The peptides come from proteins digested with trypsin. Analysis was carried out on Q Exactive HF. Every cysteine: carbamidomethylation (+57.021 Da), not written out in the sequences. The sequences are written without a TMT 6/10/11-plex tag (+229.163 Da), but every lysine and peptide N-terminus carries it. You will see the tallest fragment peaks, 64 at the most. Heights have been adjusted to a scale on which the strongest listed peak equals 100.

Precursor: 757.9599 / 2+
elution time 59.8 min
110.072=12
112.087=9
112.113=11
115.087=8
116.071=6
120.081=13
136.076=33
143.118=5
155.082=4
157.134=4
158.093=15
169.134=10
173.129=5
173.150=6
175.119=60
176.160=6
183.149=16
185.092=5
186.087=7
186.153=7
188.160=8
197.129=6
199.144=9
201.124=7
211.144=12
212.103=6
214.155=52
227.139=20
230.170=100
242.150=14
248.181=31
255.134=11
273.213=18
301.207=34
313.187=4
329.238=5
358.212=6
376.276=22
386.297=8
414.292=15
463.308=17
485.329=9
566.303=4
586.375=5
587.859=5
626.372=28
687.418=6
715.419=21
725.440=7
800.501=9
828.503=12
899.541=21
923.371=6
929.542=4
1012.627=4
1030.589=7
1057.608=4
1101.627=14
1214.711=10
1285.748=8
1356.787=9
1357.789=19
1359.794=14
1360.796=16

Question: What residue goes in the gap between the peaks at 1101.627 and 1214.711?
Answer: The step is 113.084; leucine or isoleucine (L/I) has residue mass 113.084 and matches it.

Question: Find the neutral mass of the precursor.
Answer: By the relation M = (m/z − 1.00728) × 2, M is 1513.905 Da.

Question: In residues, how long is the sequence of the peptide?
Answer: 12 residues.

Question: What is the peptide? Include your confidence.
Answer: AIATELAIQTVR
Reliability: confident

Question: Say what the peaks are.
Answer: 175.12 (y1), 687.42 (y6), 800.50 (y7), 929.54 (y8), 1030.59 (y9), 1101.63 (y10), 1214.71 (y11), 301.21 (b1), 414.29 (b2), 485.33 (b3), 586.38 (b4), 715.42 (b5), 828.50 (b6), 899.54 (b7), 1012.63 (b8), 158.09 (y1-NH3), 358.21 (y3-NH3), 273.21 (a1), 386.30 (a2), 313.19 (int AIQ), 112.09 (imm R-NH3), 230.17 (tag ion)